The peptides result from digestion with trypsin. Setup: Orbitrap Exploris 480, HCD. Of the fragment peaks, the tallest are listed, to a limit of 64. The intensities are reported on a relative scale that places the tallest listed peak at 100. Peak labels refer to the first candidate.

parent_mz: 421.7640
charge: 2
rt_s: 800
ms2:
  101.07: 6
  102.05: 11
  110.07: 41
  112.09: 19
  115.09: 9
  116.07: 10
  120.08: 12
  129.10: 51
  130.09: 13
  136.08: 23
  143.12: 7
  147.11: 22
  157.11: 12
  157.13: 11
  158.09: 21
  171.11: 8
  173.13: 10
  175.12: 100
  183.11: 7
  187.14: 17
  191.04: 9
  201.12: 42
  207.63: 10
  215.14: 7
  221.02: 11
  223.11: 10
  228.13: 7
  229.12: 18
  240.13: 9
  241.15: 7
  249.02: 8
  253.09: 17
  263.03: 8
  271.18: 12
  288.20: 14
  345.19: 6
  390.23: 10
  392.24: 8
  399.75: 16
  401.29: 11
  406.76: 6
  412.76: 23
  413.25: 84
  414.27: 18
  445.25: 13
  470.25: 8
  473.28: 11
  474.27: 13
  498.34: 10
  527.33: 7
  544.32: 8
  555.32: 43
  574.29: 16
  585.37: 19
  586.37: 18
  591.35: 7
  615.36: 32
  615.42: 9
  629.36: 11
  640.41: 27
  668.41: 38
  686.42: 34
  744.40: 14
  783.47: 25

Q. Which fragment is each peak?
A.
mz,ion
175.12,y1 +R
288.20,y2 +L
401.29,y3 +L
498.34,y4 +P
585.37,y5 +S
686.42,y6 +T
345.19,b3 +RTS
555.32,b5 +PL
668.41,b6 +L
157.11,y1-H2O
158.09,y1-NH3
271.18,y2-NH3
640.41,a6
412.76,precursor-H2O^2+
413.25,precursor-NH3^2+
112.09,imm(R-NH3)

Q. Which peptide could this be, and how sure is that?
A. RTSPLLR (prob. 0.99)